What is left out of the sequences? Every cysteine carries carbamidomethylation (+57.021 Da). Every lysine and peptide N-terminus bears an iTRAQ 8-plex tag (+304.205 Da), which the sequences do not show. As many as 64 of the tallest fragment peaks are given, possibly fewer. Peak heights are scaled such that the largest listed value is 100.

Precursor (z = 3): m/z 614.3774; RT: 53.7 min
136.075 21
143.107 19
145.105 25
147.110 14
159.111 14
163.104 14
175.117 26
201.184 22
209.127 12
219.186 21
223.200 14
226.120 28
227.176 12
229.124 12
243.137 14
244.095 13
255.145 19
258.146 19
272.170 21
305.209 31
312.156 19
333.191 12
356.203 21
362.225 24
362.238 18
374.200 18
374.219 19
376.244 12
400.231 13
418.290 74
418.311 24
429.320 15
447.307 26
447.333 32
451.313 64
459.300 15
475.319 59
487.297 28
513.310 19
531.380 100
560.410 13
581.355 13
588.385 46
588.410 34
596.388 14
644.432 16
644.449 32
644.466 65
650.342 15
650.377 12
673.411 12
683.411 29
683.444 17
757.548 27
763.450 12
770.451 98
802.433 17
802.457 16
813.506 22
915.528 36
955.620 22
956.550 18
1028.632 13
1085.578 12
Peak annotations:
175.117,y1 +R
333.191,y3 +SA
673.411,y6 +NLL
802.433,y7 +E
915.528,y8 +L
362.238,b1 +G
475.319,b2 +L
588.410,b3 +L
813.506,b5 +PQ
560.410,a3
Top hit: GLLPQILENLLSAR - 99%
Mods: only the fixed ones | Mass error: +0.8 ppm | Explained intensity: 16% | Source protein: DNA polymerase (POLD1, A0ABI8ALY7) | Residues the ladder does not order: P4-Q5, N9-L11, S12-A13

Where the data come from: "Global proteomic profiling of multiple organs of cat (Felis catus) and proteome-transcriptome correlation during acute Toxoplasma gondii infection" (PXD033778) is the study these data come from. The sample was prepared from Felis catus. The digestion used trypsin. Acquired on TripleTOF 5600.